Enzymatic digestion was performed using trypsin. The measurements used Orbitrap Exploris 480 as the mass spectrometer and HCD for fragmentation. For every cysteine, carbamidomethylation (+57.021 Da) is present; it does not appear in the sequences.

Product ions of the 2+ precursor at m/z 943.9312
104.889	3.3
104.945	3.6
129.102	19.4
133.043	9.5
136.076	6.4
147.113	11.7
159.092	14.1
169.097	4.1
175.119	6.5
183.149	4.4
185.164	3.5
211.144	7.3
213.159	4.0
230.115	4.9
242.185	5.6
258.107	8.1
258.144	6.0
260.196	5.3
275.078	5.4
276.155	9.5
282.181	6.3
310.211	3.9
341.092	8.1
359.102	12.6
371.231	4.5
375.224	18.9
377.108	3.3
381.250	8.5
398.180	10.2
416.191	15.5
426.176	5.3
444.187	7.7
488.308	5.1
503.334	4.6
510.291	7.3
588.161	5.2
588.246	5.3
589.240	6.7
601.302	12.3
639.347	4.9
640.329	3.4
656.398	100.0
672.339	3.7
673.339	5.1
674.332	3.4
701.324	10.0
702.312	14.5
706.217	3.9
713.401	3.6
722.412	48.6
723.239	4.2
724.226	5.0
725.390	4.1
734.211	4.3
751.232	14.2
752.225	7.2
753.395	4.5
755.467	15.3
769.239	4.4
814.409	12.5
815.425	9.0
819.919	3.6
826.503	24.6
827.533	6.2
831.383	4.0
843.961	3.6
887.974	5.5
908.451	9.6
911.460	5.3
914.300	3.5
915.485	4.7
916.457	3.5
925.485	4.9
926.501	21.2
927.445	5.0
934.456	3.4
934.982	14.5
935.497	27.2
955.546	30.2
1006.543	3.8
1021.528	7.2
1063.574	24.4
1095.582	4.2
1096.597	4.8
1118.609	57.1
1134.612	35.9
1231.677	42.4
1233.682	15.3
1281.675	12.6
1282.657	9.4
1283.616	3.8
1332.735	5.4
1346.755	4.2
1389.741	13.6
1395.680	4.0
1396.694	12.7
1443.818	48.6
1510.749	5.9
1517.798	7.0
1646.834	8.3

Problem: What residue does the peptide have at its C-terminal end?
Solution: K, that is, lysine.

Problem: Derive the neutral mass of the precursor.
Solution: Taking the proton mass 1.00728 off the m/z and then multiplying by 2 gives 1885.848 Da.

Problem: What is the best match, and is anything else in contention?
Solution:
1) ESCNN[+0.9840]YYEAVPAIVEK | probable, 85%
2) ESCN[+0.9840]NYYEAVPAIVEK | outside chance, 10%

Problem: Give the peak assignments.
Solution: [(129.102, "y1-H2O"), (133.043, "imm(C(cam))"), (136.076, "imm(Y)"), (147.113, "y1"), (258.144, "y2-H2O"), (276.155, "y2"), (282.181, "internal-PAI"), (359.102, "b3-H2O"), (375.224, "y3"), (381.250, "internal-VPAI"), (488.308, "y4"), (510.291, "internal-PAIVE"), (656.398, "y6"), (751.232, "b6-H2O"), (752.225, "b6-NH3"), (755.467, "y7"), (769.239, "b6"), (826.503, "y8"), (914.300, "b7-H2O"), (955.546, "y9"), (1118.609, "y10"), (1281.675, "y11"), (1396.694, "y12"), (1510.749, "y13")]

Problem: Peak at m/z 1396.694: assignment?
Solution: That's y12 at m/z 1396.694, in other words the last 12 residues (NYYEAVPAIVEK), charge 1+.

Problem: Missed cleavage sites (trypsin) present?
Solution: None.

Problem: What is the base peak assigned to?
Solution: At m/z 656.398 the ion is y6, which denotes the last 6 residues (PAIVEK), charge 1+.